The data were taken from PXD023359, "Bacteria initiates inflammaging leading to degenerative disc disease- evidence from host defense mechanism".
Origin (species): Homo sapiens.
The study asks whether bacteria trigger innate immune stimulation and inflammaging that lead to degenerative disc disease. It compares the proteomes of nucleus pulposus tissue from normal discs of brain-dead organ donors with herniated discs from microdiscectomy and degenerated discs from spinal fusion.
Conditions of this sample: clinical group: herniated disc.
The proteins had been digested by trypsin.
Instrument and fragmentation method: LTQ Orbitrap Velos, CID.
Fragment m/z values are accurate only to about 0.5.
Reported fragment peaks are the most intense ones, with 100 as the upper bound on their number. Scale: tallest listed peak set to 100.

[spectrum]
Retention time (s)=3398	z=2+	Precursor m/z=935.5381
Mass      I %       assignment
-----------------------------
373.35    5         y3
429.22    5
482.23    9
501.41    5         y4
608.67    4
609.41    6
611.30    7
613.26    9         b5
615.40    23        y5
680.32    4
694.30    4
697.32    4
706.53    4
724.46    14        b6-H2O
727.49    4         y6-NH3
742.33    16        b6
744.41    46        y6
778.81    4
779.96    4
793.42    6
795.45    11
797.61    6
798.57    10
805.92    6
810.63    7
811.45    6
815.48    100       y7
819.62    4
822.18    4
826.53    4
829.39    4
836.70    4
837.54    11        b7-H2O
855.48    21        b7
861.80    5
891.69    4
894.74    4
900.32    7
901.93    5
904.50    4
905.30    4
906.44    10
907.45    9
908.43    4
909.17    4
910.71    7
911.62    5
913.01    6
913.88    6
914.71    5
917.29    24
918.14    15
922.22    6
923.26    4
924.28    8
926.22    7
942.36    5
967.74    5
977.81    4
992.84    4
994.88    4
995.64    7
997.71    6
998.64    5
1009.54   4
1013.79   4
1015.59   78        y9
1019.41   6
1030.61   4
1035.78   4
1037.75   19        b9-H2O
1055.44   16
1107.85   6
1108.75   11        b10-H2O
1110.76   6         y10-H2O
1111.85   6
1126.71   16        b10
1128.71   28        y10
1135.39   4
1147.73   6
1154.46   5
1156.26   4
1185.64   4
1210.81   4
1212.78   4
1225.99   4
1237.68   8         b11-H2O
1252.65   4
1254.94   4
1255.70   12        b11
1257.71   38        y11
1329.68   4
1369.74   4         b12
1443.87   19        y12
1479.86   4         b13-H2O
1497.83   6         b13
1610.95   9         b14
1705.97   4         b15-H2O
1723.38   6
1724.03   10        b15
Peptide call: LSLLE(cam)ELSLAENQLLK
Probability correct: 35%